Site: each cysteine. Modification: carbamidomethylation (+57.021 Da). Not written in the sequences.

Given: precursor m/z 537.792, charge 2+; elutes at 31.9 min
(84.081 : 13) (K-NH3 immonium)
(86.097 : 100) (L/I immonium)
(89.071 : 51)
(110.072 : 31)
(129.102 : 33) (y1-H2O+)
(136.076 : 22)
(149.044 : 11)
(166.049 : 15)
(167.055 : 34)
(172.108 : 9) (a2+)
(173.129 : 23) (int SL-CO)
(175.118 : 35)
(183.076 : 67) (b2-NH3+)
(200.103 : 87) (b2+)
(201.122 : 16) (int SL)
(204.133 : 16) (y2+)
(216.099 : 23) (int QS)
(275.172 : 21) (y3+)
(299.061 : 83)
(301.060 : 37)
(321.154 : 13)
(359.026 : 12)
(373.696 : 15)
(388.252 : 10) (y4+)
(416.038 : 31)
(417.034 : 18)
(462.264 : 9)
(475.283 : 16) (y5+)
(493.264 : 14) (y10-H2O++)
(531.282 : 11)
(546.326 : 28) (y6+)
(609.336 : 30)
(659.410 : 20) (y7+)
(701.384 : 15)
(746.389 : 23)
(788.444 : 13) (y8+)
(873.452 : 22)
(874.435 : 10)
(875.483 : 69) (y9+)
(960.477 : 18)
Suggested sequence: AQSELASLAGK
Reliability: 99%
PTMs: none | Molecular formula: C45H79N13O17 | Matched intensity: 51% | Cleavages seen: 8 of 10 | From protein: Polyribonucleotide nucleotidyltransferase (pnp, Q0RDT1) | Species: Frankia alni | Measured neutral mass: 1073.569 Da

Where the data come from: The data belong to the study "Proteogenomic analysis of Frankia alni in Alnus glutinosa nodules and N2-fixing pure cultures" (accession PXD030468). The specimen is from Frankia alni. Experimental condition: strain: ACN14a. Protease: trypsin. The instrument in this experiment was Q Exactive HF.